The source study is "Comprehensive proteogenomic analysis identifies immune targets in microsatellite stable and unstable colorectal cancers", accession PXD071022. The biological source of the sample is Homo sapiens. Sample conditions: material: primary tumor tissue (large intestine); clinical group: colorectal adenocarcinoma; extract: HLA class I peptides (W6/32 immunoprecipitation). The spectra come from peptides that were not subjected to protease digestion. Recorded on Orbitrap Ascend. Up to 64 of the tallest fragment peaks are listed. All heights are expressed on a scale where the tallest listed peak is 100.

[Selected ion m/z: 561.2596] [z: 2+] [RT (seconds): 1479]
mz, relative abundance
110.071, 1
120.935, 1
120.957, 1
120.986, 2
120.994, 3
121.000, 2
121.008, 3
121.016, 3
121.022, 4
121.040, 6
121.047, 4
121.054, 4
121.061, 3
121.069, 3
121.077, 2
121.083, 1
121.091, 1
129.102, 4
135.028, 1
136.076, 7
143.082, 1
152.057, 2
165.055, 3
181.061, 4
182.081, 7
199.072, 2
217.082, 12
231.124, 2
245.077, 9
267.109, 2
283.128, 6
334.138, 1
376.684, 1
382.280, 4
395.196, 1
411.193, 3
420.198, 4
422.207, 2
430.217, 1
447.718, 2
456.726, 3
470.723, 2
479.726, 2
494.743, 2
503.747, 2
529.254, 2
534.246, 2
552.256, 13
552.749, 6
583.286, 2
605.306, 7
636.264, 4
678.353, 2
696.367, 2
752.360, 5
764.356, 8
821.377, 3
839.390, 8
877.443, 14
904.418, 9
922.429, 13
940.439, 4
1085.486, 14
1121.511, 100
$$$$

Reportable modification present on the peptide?
No.

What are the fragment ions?
110.071  immonium H
136.076  immonium Y
182.081  y1
217.082  a2
245.077  b2
267.109  internal HE
283.128  y2
376.684  b6²⁺
411.193  b7-H2O²⁺
420.198  b7²⁺
430.217  y7-H2O²⁺
470.723  b8²⁺
494.743  y8-H2O²⁺
503.747  y8²⁺
552.256  parent-H2O²⁺
552.749  parent-NH3²⁺
605.306  b5-H2O
636.264  y5
752.360  b6
764.356  y6
821.377  b7-H2O
839.390  b7
877.443  y7
922.429  b8-H2O
940.439  b8
1121.511  parent

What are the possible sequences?
1. DELKHESTY | 0.99

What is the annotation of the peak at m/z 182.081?
The ion at m/z 182.081 is y1, corresponding to the last residue (Y), charge 1+.

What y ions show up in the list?
y1, y2, y5, y6, y7 and y8.

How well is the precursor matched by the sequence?
That is an error of +0.9 ppm, since the calculated m/z is 561.2591.